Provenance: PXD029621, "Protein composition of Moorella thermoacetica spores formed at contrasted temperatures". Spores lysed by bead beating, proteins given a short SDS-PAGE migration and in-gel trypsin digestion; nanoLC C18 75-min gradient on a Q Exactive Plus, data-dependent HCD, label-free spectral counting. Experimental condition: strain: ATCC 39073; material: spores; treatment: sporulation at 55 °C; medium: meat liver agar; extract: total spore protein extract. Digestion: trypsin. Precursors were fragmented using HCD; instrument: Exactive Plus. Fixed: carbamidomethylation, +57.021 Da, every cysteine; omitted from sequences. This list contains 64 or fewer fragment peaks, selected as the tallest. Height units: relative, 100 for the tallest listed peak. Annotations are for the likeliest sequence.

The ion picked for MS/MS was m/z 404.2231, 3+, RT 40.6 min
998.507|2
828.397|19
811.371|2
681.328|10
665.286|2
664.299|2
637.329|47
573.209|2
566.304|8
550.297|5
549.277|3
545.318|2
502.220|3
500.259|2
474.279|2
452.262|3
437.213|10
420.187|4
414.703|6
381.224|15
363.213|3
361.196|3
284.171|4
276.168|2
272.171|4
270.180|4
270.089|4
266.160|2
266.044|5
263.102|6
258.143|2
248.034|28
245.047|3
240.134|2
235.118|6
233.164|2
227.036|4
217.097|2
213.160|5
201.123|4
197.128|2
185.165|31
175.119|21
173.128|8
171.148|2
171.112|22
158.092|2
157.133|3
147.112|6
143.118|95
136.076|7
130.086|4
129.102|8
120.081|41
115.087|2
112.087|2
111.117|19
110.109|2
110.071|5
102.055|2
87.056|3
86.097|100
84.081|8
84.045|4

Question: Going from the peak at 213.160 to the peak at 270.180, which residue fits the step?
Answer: It works out to 57.020, which fits glycine (G) (residue mass 57.021).

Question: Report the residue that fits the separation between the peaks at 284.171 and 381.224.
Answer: Observed difference: 97.053. Matching residue: proline (P). Residue mass: 97.053.

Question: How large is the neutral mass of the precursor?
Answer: The calculation (m/z − 1.00728) × 3 returns 1209.647 Da.

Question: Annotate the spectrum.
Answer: 147.112 y1 +K, 284.171 y2 +H, 381.224 y3 +P, 452.262 y4 +A, 566.304 y5 +N, 681.328 y6 +D, 828.397 y7 +F, 414.703 y7++, 998.507 y9 +GI, 213.160 b2 +IV, 270.180 b3 +G, 129.102 y1-H2O, 130.086 y1-NH3, 266.160 y2-H2O, 363.213 y3-H2O, 549.277 y5-NH3, 664.299 y6-NH3, 811.371 y7-NH3, 185.165 a2, 143.118 int(GI-CO), 171.112 int(GI), 235.118 int(PH), 263.102 int(FD), 84.081 K-NH3 immonium, 86.097 L/I immonium, 87.056 N immonium, 110.071 H immonium, 120.081 F immonium

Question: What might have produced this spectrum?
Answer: IVGIFDNAPHK (99%)

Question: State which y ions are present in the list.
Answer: y1, y2, y3, y4, y5, y6, y7 and y9.

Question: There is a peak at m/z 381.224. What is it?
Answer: m/z 381.224 is assigned as y3, that is, the last 3 residues (PHK), charge 1+.

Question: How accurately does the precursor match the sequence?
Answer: The deviation from the calculated m/z of 404.2241 is -2.6 ppm.